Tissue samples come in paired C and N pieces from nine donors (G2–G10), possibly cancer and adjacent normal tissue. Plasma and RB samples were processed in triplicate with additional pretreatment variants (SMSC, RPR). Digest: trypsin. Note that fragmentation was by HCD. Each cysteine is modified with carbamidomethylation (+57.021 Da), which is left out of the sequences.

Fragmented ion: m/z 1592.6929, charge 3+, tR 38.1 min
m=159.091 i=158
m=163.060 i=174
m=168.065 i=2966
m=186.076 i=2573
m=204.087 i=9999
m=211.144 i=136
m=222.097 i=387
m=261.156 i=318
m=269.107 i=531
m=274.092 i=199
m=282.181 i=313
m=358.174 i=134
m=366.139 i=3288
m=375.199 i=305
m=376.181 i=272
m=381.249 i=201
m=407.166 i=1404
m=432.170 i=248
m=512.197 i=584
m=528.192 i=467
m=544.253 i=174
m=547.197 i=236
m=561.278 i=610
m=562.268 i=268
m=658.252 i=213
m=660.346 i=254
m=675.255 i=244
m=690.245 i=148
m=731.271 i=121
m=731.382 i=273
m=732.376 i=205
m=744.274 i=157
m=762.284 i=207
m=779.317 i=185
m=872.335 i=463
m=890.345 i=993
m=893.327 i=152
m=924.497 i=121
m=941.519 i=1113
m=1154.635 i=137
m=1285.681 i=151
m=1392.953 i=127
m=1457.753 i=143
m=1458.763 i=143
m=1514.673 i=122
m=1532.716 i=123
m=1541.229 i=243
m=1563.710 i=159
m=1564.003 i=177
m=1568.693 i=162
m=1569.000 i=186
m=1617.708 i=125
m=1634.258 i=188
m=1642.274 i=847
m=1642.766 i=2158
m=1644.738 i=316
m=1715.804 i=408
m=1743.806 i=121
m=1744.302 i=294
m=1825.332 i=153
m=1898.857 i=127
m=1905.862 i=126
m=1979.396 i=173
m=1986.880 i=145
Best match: MHYDQSQPPYYNVTAMNVPIAVWNGGK carrying about 1696 Da of N-glycan of unsettled composition
Probability: 90%
Could also be: n/a
Neutral mass: 4775.057 Da
Identified fragments:
m=159.091 i=158 (imm. W)
m=163.060 i=174 (unassigned)
m=168.065 i=2966 (ox HexNAc-2H2O)
m=186.076 i=2573 (ox HexNAc-H2O)
m=204.087 i=9999 (ox HexNAc)
m=211.144 i=136 (int. PI)
m=222.097 i=387 (unassigned)
m=261.156 i=318 (y3)
m=269.107 i=531 (b2)
m=274.092 i=199 (unassigned)
m=282.181 i=313 (int. PIA)
m=358.174 i=134 (y4-NH3)
m=366.139 i=3288 (ox HexHexNAc)
m=375.199 i=305 (y4)
m=376.181 i=272 (unassigned)
m=381.249 i=201 (int. VPIA)
m=407.166 i=1404 (unassigned)
m=432.170 i=248 (b3)
m=512.197 i=584 (ox HexHexNAcFuc)
m=528.192 i=467 (ox Hex2HexNAc)
m=544.253 i=174 (y5-NH3)
m=547.197 i=236 (b4)
m=561.278 i=610 (y5)
m=562.268 i=268 (unassigned)
m=658.252 i=213 (unassigned)
m=660.346 i=254 (y6)
m=675.255 i=244 (b5)
m=690.245 i=148 (unassigned)
m=731.271 i=121 (unassigned)
m=731.382 i=273 (y7)
m=732.376 i=205 (unassigned)
m=744.274 i=157 (b6-H2O)
m=762.284 i=207 (b6)
m=779.317 i=185 (unassigned)
m=872.335 i=463 (b7-H2O)
m=890.345 i=993 (b7)
m=893.327 i=152 (unassigned)
m=924.497 i=121 (y9-NH3)
m=941.519 i=1113 (y9)
m=1154.635 i=137 (y11)
m=1285.681 i=151 (y12)
m=1392.953 i=127 (unassigned)
m=1457.753 i=143 (y14)
m=1458.763 i=143 (y14 isotope)
m=1514.673 i=122 (unassigned)
m=1532.716 i=123 (unassigned)
m=1541.229 i=243 (unassigned)
m=1563.710 i=159 (unassigned)
m=1564.003 i=177 (unassigned)
m=1568.693 i=162 (unassigned)
m=1569.000 i=186 (unassigned)
m=1617.708 i=125 (unassigned)
m=1634.258 i=188 (unassigned)
m=1642.274 i=847 (Y1++)
m=1642.766 i=2158 (Y1++ isotope)
m=1644.738 i=316 (unassigned)
m=1715.804 i=408 (unassigned)
m=1743.806 i=121 (Y2++)
m=1744.302 i=294 (Y2++ isotope)
m=1825.332 i=153 (unassigned)
m=1898.857 i=127 (unassigned)
m=1905.862 i=126 (Y4++)
m=1979.396 i=173 (unassigned)
m=1986.880 i=145 (Y5++)